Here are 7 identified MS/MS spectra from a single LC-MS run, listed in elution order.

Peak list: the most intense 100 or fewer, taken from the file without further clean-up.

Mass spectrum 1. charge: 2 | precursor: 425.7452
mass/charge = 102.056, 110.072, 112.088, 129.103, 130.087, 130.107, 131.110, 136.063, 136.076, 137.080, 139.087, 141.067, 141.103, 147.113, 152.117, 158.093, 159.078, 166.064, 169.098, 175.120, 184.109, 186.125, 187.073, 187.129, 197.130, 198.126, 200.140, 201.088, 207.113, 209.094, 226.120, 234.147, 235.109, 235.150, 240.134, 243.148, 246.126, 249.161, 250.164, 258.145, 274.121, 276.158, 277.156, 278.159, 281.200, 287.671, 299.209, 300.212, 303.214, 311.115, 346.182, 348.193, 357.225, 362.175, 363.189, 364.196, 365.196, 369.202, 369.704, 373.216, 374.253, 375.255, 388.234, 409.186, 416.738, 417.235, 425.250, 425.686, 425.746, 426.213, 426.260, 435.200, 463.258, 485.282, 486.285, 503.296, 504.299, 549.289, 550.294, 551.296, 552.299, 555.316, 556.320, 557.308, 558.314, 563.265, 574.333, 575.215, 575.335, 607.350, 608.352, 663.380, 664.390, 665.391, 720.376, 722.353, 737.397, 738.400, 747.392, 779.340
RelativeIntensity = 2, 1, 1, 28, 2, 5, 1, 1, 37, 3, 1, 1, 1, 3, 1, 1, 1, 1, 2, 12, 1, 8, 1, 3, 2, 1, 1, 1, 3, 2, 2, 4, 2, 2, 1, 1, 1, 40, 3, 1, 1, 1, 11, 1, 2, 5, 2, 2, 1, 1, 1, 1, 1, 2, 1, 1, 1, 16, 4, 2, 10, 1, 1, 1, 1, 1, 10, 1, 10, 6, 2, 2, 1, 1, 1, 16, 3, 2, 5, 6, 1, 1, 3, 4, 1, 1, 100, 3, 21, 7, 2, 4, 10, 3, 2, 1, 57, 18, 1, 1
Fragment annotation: y1 +R at 175.12, y2 +K at 303.21, y3 +A at 374.25, y4 +E at 503.30, y5 +A at 574.33, y5^2 at 287.67, y6 +Y at 737.40, y6^2 at 369.20, b2 +IY at 277.16, b3 +A at 348.19, y1-NH3 at 158.09, y3-NH3 at 357.23, y4-H2O at 485.28, y4-H2O^2 at 243.15, y5-H2O at 556.32, y5-NH3 at 557.31, y6-NH3 at 720.38, a2 at 249.16, p-H2O^2 at 416.74, p-NH3^2 at 417.24, p^2 at 425.75, int. AK at 200.14, int. AE at 201.09, int. YA-CO at 207.11, int. YA at 235.11, imm E at 102.06, imm R-NH3 at 112.09, imm Y at 136.08, imm Y isotope at 137.08, a2 isotope at 250.16, b2 isotope at 278.16, y6^2 isotope at 369.70, y3 isotope at 375.26, y4-H2O isotope at 486.29, y4 isotope at 504.30, y5-NH3 isotope at 558.31, y5 isotope at 575.34, y6 isotope at 738.40
Call: IYAEAKR
Posterior probability: 99%
Competing matches: none
Share of listed intensity explained: 71%; Bond coverage: 6 of 6; Source protein: 4Fe-4S ferredoxin, iron-sulphur binding, conserved site (DEACI_0673, A0A8S0WLJ0); Order not fixed by the main ion series: none

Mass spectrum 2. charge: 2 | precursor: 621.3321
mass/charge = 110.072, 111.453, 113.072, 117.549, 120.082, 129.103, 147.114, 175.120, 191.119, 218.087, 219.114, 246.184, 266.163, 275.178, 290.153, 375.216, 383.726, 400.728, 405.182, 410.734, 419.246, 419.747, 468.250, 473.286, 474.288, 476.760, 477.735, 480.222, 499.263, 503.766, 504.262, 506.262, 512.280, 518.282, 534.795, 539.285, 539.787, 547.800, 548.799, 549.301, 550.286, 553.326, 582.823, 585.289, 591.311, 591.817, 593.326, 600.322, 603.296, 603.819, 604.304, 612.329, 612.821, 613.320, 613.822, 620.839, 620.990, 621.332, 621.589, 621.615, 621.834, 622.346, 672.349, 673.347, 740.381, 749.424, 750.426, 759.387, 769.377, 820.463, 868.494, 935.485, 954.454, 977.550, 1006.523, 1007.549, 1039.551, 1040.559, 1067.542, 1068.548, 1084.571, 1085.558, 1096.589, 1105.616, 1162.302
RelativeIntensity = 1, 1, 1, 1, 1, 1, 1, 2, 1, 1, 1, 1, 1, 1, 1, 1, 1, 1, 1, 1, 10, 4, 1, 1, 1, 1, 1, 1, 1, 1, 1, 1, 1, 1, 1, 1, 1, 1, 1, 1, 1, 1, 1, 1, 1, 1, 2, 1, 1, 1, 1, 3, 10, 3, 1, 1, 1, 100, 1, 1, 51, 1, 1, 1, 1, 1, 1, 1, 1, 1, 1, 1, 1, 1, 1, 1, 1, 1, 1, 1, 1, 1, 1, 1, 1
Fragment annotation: y1 +R at 175.12, y4 +GQL at 473.29, y6^2 +HR at 383.73, y7^2 +A at 419.25, y8^2 +D at 476.76, y9^2 +A at 512.28, y10^2 +A at 547.80, b2 +FA at 219.11, b3 +A at 290.15, b4 +D at 405.18, b7 +AHR at 769.38, b9 +GQ at 954.45, b9^2 at 477.74, b10 +L at 1067.54, y6-NH3 at 749.42, y6-NH3^2 at 375.22, y7-NH3 at 820.46, y7-NH3^2 at 410.73, y8-NH3 at 935.49, y8-NH3^2 at 468.25, y9-NH3 at 1006.52, y9-NH3^2 at 503.77, y10-NH3^2 at 539.29, a2 at 191.12, a10 at 1039.55, p-H2O^2 at 612.33, p-NH3^2 at 612.82, p^2 at 621.33, imm H at 110.07, imm F at 120.08, y7^2 isotope at 419.75, y4 isotope at 474.29, y10-NH3^2 isotope at 539.79, p-NH3^2 isotope at 613.32, p-NH3^2 2nd isotope at 613.82, p^2 isotope at 621.83, y6-NH3 isotope at 750.43, a10 isotope at 1040.56, b10 isotope at 1068.55
Call: FAADAHRGQLR
Posterior probability: 99%
Competing matches: none
Share of listed intensity explained: 89%; Bond coverage: 8 of 10; Source protein: GTP diphosphokinase (DEACI_2374, A0A8S0XXG4); Order not fixed by the main ion series: H6-R7, G8-Q9

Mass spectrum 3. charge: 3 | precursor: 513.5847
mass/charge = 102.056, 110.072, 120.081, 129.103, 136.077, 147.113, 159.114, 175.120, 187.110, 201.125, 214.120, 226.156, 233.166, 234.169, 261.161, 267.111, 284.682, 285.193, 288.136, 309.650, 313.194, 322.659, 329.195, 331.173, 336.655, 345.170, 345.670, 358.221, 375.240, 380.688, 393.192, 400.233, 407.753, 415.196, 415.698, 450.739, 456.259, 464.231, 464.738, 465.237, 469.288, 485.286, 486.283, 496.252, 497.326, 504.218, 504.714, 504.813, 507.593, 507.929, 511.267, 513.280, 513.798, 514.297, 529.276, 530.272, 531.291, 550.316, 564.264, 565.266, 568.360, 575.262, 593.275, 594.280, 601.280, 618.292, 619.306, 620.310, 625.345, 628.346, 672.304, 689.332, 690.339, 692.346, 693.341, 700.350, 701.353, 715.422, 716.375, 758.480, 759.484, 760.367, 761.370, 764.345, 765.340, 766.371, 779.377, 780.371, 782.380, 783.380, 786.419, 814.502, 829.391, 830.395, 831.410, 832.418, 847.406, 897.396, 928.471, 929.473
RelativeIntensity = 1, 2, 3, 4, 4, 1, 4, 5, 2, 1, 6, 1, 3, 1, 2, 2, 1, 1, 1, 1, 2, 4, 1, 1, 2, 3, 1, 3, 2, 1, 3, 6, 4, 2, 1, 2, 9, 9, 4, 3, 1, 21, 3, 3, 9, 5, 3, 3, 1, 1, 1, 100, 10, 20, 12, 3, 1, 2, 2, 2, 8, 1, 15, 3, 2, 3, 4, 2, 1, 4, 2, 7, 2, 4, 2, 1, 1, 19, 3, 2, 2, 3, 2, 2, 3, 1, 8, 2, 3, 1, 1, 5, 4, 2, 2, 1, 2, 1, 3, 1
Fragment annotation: y1 +R at 175.12, y3 +AM(+15.99) at 393.19, y4 +A at 464.23, y5 +E at 593.28, y6 +V at 692.35, y7 +S at 779.38, b5 at 618.29, b5^2 at 309.65, b6 +A at 689.33, b6^2 at 345.17, b7 +A at 760.37, b7^2 at 380.69, b8 +S at 847.41, y3-CH4SO at 329.20, y4-CH4SO at 400.23, y5-CH4SO at 529.28, y5-H2O at 575.26, y5-H2O^2 at 288.14, y6-CH4SO at 628.35, y8-CH4SO at 786.42, b5-NH3 at 601.28, b6-NH3 at 672.30, b6-NH3^2 at 336.66, b8-H2O at 829.39, b8-H2O^2 at 415.20, b9-H2O at 928.47, b11-NH3^2 at 565.27, imm E at 102.06, b6^2 isotope at 345.67, b8-H2O^2 isotope at 415.70, y4 isotope at 465.24, y5 isotope at 594.28, b6 isotope at 690.34, b7 isotope at 761.37, b8-H2O isotope at 830.40, b9-H2O isotope at 929.47
Call: M(+15.99)KDLNAASVEAAM(+15.99)R
Posterior probability: 99%
Competing matches: none
Share of listed intensity explained: 28%; Bond coverage: 8 of 13; Source protein: Large ribosomal subunit protein uL11 (rplK, A0A8S0W6S9); Order not fixed by the main ion series: M1-N5, A12-M13

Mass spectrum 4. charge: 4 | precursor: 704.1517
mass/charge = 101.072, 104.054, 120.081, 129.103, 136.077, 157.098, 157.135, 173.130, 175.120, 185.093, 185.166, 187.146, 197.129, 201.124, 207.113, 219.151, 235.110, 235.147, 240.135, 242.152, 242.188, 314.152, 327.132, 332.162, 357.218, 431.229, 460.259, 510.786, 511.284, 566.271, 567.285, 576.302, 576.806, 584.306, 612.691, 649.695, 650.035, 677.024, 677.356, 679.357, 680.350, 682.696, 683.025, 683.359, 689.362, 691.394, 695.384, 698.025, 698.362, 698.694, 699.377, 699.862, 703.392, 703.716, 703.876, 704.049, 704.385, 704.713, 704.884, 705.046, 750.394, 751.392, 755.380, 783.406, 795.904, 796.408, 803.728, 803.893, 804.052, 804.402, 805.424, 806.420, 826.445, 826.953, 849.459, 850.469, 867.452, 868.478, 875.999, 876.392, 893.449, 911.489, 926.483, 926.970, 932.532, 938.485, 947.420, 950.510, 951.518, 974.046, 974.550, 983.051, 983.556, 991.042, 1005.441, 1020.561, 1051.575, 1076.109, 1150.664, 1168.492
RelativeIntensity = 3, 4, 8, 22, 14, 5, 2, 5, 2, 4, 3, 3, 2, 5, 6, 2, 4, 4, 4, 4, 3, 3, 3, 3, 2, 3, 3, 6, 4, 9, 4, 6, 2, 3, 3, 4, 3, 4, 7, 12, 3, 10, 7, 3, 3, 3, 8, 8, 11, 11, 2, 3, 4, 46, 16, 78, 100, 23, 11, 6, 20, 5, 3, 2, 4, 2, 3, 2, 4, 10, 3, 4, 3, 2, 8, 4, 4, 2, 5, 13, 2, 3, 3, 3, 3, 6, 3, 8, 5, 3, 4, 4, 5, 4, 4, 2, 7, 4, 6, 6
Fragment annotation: y1 +R at 175.12, y4 +NNY at 566.27, y5 +I at 679.36, y6 +A at 750.39, y7 +V at 849.46, y8 +T at 950.51, b2 +IK at 242.19, b8 at 868.48, b15^2 at 826.45, b16^2 +V at 876.00, b17^2 +L at 932.53, b18^2 +T at 983.05, b18-H2O^2 at 974.05, b18-NH3^2 at 974.55, imm Y at 136.08, y6 isotope at 751.39, b15^2 isotope at 826.95, y7 isotope at 850.47, y8 isotope at 951.52, b18^2 isotope at 983.56
Call: IKNLEVNGKPVKDTDVLTVAINNYR
Posterior probability: 90%
Competing matches: none
Share of listed intensity explained: 16%; Bond coverage: 10 of 24; Source protein: Bacterial capsule synthesis protein PGA_cap YfkN (DEACI_0585, A0A8S0WNU7); Order not fixed by the main ion series: I1-K2, N3-G8, K9-D15, N22-Y24
Likely co-fragmented peptide: EKVLAYLDTVEK/2 at m/z 704.39, with b3 at 357.22, y6 at 704.39, y7 at 867.45, y8 at 938.49, y9 at 1051.58

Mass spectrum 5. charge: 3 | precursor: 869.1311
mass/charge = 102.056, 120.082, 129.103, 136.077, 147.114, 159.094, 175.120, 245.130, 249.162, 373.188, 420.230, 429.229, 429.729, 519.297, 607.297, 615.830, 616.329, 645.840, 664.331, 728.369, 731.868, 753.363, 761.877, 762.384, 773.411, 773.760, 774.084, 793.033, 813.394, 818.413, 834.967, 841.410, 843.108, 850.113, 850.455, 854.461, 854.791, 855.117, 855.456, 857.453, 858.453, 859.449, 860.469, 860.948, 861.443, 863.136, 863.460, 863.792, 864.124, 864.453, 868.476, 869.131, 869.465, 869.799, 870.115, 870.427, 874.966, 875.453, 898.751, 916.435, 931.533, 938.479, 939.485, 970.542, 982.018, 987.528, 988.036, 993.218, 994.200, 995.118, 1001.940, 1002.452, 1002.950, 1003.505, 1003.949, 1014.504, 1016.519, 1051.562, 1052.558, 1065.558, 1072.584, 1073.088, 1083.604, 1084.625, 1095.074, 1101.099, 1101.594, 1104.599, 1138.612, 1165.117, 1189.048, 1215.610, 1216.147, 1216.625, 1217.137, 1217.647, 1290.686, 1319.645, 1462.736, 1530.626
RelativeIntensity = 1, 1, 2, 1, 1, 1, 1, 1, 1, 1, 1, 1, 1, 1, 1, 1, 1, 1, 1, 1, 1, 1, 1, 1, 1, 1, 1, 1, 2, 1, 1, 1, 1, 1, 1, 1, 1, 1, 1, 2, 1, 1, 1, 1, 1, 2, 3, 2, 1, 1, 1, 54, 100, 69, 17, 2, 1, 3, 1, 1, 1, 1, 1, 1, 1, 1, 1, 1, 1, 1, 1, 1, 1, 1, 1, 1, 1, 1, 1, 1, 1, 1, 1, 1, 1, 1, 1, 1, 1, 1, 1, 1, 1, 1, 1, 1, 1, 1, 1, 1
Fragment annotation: y1 +R at 175.12, y8 at 857.45, y8^2 at 429.23, y9 +I at 970.54, y10 +I at 1083.60, y15^2 at 860.47, b9 at 987.53, b11^2 +SR at 615.83, b13^2 +YE at 761.88, b14^2 +I at 818.41, b15^2 +I at 874.97, b19^2 at 1072.58, b22^2 +SAE at 1216.15, y8-H2O^2 at 420.23, b13-NH3^2 at 753.36, p-H2O^3 at 863.14, p^3 at 869.13, int. SRE at 373.19, imm E at 102.06, imm Y at 136.08, y8^2 isotope at 429.73, b11^2 isotope at 616.33, b13^2 isotope at 762.38, y8 isotope at 858.45, y8 2nd isotope at 859.45, p^3 isotope at 869.47, p^3 2nd isotope at 869.80, b19^2 isotope at 1073.09
Call: GTELSRELTSRYEIIPQGLSAER
Posterior probability: 90%
Competing matches: none
Share of listed intensity explained: 79%; Bond coverage: 8 of 22; Source protein: Acetyl-CoA acetyltransferase (DEACI_1943, A0A8S0W7Y6); Order not fixed by the main ion series: G1-L8, S10-R11, Y12-E13, P16-L19, S20-E22
Likely co-fragmented peptide: IYGDWTKPQMVSWK/2 at m/z 869.94, with y1 at 147.11, y4 at 519.30, y7 at 875.45, y9 at 1104.60, b11 at 1319.65

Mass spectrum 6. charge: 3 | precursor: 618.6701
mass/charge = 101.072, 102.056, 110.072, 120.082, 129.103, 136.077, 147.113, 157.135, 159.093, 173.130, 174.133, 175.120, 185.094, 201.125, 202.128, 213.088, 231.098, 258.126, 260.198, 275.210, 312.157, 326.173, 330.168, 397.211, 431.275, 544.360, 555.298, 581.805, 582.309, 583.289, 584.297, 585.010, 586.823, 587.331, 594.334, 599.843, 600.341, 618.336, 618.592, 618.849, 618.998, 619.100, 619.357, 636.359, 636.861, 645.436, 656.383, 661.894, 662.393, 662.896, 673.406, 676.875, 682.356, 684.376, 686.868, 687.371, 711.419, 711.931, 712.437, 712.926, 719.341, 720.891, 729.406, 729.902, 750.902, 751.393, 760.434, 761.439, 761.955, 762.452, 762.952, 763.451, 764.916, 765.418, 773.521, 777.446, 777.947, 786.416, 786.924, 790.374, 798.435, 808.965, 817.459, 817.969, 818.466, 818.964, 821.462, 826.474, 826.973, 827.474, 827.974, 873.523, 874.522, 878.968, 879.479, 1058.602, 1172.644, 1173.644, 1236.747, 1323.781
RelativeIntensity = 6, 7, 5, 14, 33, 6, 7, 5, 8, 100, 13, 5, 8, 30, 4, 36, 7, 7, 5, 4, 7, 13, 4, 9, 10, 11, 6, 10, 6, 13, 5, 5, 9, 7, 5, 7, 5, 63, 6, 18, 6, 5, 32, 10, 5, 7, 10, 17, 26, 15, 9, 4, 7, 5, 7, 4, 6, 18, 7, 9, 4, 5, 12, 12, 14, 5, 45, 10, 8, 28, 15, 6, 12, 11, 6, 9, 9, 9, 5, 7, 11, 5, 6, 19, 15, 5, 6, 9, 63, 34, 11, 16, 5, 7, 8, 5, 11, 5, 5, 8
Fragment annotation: y1 +K at 147.11, y4 +GRA at 431.28, y5 +I at 544.36, y6 +E at 673.41, y7 +S at 760.43, y8 +I at 873.52, y10 +GQ at 1058.60, y11 +N at 1172.64, y11^2 at 586.82, y12^2 +V at 636.36, y13^2 +W at 729.41, y14^2 +A at 764.92, y15^2 +I at 821.46, y16^2 +D at 878.97, b2 +PD at 213.09, b3 +I at 326.17, b4 +A at 397.21, b5 +W at 583.29, b6 +V at 682.36, y1-H2O at 129.10, y2-NH3 at 201.13, y6-NH3 at 656.38, y13-NH3^2 at 720.89, a2 at 185.09, a5 at 555.30, int. ISE-H2O at 312.16, int. ISE at 330.17, imm Q at 101.07, imm E at 102.06, imm W at 159.09, y2-NH3 isotope at 202.13, b5 isotope at 584.30, y12^2 isotope at 636.86, y13^2 isotope at 729.90, y7 isotope at 761.44, y14^2 isotope at 765.42, y8 isotope at 874.52, y11 isotope at 1173.64
Call: PDIAWVNGQISEIGRAK
Posterior probability: 99%
Competing matches: none
Share of listed intensity explained: 35%; Bond coverage: 13 of 16; Source protein: D-alanine aminotransferase (DEACI_1381, A0A8S0VWN3); Order not fixed by the main ion series: G8-Q9, G14-A16

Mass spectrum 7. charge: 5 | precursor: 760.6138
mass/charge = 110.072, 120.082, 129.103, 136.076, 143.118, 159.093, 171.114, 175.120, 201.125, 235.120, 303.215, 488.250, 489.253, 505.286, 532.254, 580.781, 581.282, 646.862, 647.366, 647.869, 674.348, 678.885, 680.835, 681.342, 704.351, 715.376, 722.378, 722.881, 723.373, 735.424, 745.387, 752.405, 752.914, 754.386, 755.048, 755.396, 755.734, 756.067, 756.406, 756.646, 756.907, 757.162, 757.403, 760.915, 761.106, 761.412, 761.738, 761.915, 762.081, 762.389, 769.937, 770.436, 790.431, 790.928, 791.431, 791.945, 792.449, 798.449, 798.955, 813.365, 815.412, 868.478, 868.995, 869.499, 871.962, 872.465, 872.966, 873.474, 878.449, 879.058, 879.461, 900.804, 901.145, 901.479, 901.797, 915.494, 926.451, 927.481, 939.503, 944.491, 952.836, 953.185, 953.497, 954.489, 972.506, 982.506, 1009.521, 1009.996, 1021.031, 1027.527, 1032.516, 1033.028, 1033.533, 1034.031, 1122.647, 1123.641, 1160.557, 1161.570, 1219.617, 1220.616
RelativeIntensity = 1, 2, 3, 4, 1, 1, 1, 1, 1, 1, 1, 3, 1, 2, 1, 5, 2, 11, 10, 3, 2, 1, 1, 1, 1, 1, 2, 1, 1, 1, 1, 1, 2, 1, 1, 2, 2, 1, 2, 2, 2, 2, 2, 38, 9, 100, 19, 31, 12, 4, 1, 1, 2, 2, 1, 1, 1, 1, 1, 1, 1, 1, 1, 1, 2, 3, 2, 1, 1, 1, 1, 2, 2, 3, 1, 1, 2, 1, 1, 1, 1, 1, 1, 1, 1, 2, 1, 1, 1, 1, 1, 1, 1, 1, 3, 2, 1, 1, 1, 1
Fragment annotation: y1 +R at 175.12, y4 +PES at 488.25, y6 +SV at 674.35, y9 +ANL at 972.51, y16^2 at 868.48, b15^2 at 790.43, b16^2 +Y at 871.96, b17^2 +Y at 953.50, b19^2 +GT at 1032.52, b17-H2O^2 at 944.49, imm Y at 136.08, y4 isotope at 489.25, b15^2 isotope at 790.93, b15^2 2nd isotope at 791.43
Call: AGRANPALLDRVMVDYYGTPTPVKQLANLSVPESR
Posterior probability: 90%
Competing matches: none
Share of listed intensity explained: 7%; Bond coverage: 8 of 34; Source protein: Ribosome-recycling factor (frr, A0A8S0WHA8); Order not fixed by the main ion series: A1-D15, G18-T19, P20-L26, A27-L29, S30-V31, P32-S34

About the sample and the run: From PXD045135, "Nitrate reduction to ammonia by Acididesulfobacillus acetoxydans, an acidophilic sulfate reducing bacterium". The specimen is from Acididesulfobacillus acetoxydans. Sample details: strain: DSM 29876; material: cells; medium: anoxic basal medium with glycerol and yeast extract; time: mid-exponential phase; treatment: sulfate as electron acceptor (20 mM sulfate). The protein sample was treated with trypsin for digestion. For these measurements the instrument was Orbitrap Exploris 480 and fragmentation was done by HCD.